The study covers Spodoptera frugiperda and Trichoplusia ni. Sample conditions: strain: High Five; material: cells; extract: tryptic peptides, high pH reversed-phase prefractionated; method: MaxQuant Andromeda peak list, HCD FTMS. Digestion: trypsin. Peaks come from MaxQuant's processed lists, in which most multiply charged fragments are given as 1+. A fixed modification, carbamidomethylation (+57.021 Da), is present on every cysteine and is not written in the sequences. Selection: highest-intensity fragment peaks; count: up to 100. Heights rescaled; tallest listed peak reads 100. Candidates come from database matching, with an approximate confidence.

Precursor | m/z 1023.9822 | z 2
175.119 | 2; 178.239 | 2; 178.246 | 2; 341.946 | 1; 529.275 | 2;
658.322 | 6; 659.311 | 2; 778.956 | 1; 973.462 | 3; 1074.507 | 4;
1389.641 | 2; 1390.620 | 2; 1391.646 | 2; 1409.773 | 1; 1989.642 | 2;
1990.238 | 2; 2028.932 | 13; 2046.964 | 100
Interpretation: RAESVESLSDISDEGPAER
Confidence: 60%
Precursor neutral mass: 2045.950 Da
Identified fragments:
175.119: y1
529.275: y5
658.322: y6
973.462: y9
1074.507: b10
1389.641: b13
2046.964: prec